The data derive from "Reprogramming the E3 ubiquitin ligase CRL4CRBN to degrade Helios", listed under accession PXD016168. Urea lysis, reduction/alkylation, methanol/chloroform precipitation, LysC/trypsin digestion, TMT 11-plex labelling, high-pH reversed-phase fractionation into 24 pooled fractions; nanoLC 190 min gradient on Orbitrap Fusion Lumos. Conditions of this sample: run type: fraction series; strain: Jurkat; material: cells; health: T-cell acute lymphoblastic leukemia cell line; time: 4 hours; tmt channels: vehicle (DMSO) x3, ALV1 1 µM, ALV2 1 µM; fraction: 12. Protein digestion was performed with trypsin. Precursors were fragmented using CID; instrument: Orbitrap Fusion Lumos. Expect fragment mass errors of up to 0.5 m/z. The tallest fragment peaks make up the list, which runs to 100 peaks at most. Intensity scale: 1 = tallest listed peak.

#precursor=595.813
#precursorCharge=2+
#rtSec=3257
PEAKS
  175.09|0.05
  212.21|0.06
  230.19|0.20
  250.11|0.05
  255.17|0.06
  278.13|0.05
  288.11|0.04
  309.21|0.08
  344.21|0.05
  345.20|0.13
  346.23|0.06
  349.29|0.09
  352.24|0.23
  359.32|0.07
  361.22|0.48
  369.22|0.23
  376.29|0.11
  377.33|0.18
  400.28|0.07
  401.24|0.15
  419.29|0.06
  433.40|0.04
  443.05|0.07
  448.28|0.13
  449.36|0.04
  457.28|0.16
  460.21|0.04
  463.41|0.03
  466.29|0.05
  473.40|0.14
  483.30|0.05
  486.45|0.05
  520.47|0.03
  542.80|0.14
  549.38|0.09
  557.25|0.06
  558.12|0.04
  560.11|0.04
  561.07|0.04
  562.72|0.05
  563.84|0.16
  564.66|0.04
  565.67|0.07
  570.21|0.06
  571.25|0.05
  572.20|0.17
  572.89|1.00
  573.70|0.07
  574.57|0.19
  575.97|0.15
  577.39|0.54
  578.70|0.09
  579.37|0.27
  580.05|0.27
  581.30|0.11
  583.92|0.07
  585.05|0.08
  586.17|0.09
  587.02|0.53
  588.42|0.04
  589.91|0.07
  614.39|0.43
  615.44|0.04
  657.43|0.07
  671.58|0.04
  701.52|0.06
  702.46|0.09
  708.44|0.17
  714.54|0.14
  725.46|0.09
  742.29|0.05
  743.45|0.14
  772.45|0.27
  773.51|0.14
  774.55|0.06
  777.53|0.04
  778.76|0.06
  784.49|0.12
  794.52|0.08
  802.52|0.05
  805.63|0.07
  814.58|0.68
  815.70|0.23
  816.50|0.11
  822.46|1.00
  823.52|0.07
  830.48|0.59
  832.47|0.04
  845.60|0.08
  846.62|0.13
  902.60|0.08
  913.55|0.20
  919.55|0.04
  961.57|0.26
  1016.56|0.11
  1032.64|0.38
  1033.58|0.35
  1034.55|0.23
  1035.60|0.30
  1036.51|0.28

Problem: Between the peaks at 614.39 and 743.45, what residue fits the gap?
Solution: Observed 129.06, residue mass 129.04, matched to glutamate (E).

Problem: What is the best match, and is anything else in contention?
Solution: [+229.1629]-FAEMNPPR 99%

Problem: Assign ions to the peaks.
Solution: 175.09 (y1), 255.17 (y2-NH3), 349.29 (a1), 352.24 (y3-NH3), 369.22 (y3), 377.33 (b1), 448.28 (b2), 449.36 (b2 iso1), 466.29 (y4-NH3), 483.30 (y4), 549.38 (a3), 577.39 (b3), 587.02 (prec-H2O 2+), 614.39 (y5), 615.44 (y5 iso1), 708.44 (b4), 743.45 (y6), 794.52 (a5), 814.58 (y7), 815.70 (y7 iso1), 822.46 (b5), 823.52 (b5 iso1), 919.55 (b6), 1016.56 (b7)